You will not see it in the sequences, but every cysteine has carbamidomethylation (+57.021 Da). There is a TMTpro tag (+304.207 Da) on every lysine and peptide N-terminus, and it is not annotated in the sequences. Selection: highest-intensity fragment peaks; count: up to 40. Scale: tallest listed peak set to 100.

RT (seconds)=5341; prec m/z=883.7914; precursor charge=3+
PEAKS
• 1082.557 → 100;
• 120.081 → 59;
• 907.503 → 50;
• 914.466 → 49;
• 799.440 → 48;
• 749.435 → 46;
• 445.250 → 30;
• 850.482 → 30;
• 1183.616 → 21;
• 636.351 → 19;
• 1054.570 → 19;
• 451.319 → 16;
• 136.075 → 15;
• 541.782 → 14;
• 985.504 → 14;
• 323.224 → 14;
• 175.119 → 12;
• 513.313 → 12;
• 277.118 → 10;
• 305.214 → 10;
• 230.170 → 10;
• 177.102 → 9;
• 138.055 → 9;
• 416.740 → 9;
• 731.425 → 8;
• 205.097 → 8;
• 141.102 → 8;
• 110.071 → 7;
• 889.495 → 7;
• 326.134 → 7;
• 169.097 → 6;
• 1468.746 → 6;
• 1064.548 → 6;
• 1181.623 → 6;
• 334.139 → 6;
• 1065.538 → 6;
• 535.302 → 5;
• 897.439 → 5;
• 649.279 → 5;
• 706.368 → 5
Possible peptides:
#1 TETITGFQ[Deamidated]VDAVPAN[Deamidated]GQTPIQR (0.98)
Chemical formula: C109[13C]7H186N28[15N]2O40
Calculated mass: 2648.3618 Da
Mass error: -3.6 ppm
Organism: Homo sapiens
Residues the ladder does not order: T1-E2, V9-A11, G16-T18, P19-Q21
Fragment ions:
- immonium F, 120.081
- internal PA-CO, 141.102
- internal PA, 169.097
- y1+, 175.119
- internal GF-CO, 177.102
- internal GF, 205.097
- internal FQ[Deamidated], 277.118
- tag ion, 305.214
- internal GFQ[Deamidated], 334.139
- y4+, 513.313
- b2+, 535.302
- y10++, 541.782
- b3+, 636.351
- b4-H2O+, 731.425
- b4+, 749.435
- y7+, 799.440
- b5+, 850.482
- b6-H2O+, 889.495
- y8-NH3+, 897.439
- b6+, 907.503
- y8+, 914.466
- y9+, 985.504
- b7+, 1054.570
- y10-H2O+, 1064.548
- y10-NH3+, 1065.538
- y10+, 1082.557
- y11+, 1181.623
- b8+, 1183.616
- b11+, 1468.746

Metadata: Species of origin: Homo sapiens. Protease used: trypsin. The instrument was Orbitrap Exploris 480, and the fragmentation method was HCD.